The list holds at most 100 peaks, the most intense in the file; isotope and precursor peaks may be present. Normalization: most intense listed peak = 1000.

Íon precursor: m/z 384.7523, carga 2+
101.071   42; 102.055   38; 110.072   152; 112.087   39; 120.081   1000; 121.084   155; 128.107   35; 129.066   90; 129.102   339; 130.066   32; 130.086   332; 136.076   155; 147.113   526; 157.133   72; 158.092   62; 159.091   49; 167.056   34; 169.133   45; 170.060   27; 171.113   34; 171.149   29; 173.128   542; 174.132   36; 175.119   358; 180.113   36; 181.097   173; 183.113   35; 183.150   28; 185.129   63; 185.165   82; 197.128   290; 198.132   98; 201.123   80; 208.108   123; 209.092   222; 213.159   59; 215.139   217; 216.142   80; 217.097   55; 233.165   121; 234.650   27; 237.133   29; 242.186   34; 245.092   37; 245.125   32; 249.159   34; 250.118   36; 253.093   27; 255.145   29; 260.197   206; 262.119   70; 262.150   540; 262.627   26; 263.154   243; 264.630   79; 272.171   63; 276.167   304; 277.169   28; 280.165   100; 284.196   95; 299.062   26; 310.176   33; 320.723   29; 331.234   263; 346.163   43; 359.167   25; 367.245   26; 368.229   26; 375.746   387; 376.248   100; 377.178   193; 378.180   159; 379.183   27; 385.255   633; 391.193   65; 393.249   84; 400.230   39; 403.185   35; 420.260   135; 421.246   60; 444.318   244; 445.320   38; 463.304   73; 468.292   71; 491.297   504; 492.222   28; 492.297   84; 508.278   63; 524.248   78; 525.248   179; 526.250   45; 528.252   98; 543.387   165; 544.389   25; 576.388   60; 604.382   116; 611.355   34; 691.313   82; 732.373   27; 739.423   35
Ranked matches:
- QPVLAIK (prob. 99%)
PTMs: none
Molecular formula: C36H65N9O9
Monoisotopic mass: 767.4905 Da
Precursor error: -0.6 ppm
Share of listed intensity explained: 33%
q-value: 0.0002
Protein: Replication protein A 70 kDa DNA-binding subunit (RPA1, P27694)
Residues: 373-379
Measured neutral mass: 767.490 Da
Order not shown by the fragments: none
Interpreted peaks: 147.113 = y(1) | 260.197 = y(2) | 331.234 = y(3) | 444.318 = y(4) | 543.387 = y(5) | 320.723 = y(6)^2+ | 129.102 = y(1)-H2O | 130.086 = y(1)-NH3 | 242.186 = y(2)-H2O | 208.108 = b(2)-H2O | 209.092 = b(2)-NH3 | 420.260 = b(4)-H2O | 421.246 = b(4)-NH3 | 491.297 = b(5)-H2O | 604.382 = b(6)-H2O | 101.071 = a(1) | 375.746 = precursor-H2O^2+ | 284.196 = int. VLA | 376.248 = precursor-H2O^2+ isotope | 445.320 = y(4) isotope | 492.297 = b(5)-H2O isotope | 544.389 = y(5) isotope

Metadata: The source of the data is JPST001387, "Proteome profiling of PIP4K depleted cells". organism=Homo sapiens. The sample: strain: U2OS; material: cells. The proteins had been digested by trypsin. Instrument for these spectra: Q Exactive.